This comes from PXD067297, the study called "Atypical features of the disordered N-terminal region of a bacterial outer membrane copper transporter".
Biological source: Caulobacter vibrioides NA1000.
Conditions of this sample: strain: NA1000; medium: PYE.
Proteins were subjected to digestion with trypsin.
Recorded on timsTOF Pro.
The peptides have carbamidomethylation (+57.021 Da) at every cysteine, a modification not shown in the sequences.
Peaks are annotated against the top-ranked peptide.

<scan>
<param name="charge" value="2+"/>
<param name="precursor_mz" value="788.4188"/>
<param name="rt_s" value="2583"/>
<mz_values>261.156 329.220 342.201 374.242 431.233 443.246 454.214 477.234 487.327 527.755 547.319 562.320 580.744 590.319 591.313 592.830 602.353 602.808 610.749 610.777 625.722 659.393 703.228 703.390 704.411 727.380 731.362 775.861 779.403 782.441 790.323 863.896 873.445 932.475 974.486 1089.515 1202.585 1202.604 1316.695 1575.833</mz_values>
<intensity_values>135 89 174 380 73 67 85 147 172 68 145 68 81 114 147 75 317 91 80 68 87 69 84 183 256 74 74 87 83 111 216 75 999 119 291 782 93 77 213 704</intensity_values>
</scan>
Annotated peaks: y5 547.319, y9 873.445, y10 974.486, y11 1089.515, y12 1202.604, b2 261.156, b3 374.242, b4 487.327, b5 602.353, b7-H2O 782.441, precursor 1575.833, int(LID) 342.201, int(LIDT) 443.246
ID: FILIDTPGGDSAITR (high)
Modifications: none; Formula: C70H114N18O23; Calculated mass: 1574.8304 Da; Mass error: -4.7 ppm; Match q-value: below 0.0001; From protein: Division plane positioning ATPase MipZ (mipZ, A0A0H3CA70); Species: Caulobacter vibrioides; Order taken from the database: F1-I2, P7-D10, S11-R15